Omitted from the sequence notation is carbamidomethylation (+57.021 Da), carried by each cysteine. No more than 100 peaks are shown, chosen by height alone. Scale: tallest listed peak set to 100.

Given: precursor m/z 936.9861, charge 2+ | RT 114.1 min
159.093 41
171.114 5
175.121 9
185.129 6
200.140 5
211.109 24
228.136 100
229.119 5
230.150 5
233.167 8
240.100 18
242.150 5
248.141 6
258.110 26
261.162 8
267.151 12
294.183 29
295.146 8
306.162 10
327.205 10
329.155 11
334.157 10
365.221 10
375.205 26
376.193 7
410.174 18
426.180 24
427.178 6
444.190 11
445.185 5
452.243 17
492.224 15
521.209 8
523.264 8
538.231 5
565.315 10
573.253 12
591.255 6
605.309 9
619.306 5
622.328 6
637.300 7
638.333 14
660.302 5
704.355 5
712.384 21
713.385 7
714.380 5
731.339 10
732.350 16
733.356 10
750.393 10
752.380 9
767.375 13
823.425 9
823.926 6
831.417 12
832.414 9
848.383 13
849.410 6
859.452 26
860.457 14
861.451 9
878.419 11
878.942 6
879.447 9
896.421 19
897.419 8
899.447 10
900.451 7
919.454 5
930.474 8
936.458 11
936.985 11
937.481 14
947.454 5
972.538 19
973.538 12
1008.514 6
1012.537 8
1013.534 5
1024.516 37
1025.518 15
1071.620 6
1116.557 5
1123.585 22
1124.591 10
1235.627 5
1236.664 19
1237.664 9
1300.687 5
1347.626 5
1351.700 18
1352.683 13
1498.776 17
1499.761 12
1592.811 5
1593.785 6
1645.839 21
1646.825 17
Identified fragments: Imm-W 159.093 | a2 200.140 | b2-NH3 211.109 | b2 228.136 | internal DL 229.119 | internal FF-CO 267.151 | y2 294.183 | internal FF 295.146 | y3 365.221 | b3 375.205 | internal FFD 410.174 | internal WSAF 492.224 | internal QFFD 538.231 | b5 637.300 | y5 638.333 | b6 750.393 | y6 767.375 | y13^2+ 823.425 | y13^2+ isotope 823.926 | y7-H2O 878.419 | y14-NH3^2+ 878.942 | y14-NH3^2+ isotope 879.447 | y7 896.421 | y7 isotope 897.419 | precursor^2+ 936.985 | precursor^2+ isotope 937.481 | y8 1024.516 | y8 isotope 1025.518 | y9 1123.585 | y9 isotope 1124.591 | b10 1235.627 | y10 1236.664 | y10 isotope 1237.664 | y11 1351.700 | y12 1498.776 | y13 1645.839
Proposed sequence: VQFFDLVKEEWSAFK
Reliability: near certain
Also possible: n/a
Mods: none
Calculated monoisotopic mass: 1871.9458 Da
Precursor mass error: +6.3 ppm
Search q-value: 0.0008
Observed mass: 1871.958 Da
Termini: one end was not made by the enzyme
Residues the ladder does not order: V1-Q2, W11-S12, F14-K15

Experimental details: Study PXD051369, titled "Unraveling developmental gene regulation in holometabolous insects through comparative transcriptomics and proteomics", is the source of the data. Biological source: Bombyx mori. The sample: material: whole animal; time: egg, freshly laid (white); stage: egg. Digestion: trypsin. Fragmentation by HCD; spectra measured on Orbitrap Exploris 480.